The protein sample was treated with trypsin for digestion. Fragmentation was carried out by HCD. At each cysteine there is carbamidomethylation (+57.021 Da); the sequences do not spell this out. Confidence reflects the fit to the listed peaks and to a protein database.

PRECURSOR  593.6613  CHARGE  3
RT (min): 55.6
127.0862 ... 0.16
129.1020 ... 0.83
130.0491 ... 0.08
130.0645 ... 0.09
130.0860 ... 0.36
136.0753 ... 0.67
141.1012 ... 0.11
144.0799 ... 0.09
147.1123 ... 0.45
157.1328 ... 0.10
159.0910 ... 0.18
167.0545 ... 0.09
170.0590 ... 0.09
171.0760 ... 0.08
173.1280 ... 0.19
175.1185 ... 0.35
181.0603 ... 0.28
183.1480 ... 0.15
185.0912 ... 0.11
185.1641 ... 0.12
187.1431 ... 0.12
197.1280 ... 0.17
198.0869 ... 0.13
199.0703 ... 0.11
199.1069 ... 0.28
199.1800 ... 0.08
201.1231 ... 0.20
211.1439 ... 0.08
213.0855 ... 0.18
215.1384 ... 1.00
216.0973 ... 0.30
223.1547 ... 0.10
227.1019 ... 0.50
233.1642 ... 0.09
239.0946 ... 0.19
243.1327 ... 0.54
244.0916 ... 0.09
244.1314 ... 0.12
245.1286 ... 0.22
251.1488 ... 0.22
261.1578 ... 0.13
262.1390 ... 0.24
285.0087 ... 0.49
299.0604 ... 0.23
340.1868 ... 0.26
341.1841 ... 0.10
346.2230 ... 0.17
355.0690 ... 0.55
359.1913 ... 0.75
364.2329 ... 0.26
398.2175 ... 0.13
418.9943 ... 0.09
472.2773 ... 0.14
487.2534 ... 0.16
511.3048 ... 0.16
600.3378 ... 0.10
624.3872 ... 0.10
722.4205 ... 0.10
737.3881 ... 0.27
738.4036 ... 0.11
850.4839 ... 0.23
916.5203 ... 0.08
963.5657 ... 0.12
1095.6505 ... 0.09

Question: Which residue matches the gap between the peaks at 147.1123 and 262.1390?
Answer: Gap 115.0267: aspartate (D), residue mass 115.0269.

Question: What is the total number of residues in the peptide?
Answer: It contains 15 residues.

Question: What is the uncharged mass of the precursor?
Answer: 1777.962 Da. Working: subtract the proton mass 1.00728 from the m/z, then multiply by 3.

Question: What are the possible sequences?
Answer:
#1 LESQPELFIHIIPDK [99%]

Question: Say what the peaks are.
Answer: 129.10: y1-H2O; 130.09: y1-NH3; 147.11: y1; 215.14: a2; 243.13: b2; 244.13: y2-H2O; 262.14: y2; 340.19: PEL internal; 341.18: y3-H2O; 359.19: y3; 364.23: IHI internal; 398.22: FIH internal; 472.28: y4; 487.25: PELF internal; 511.30: LFIH internal; 600.34: PELFI internal; 722.42: y6; 1095.65: y9

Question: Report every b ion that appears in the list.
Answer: b2.

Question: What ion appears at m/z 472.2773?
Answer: What appears at m/z 472.2773 is y4, namely the last 4 residues (IPDK), charge 1+.

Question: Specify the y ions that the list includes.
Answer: y1, y2, y3, y4, y6 and y9.

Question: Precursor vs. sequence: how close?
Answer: The m/z calculates to 593.6611, so the error is +0.4 ppm.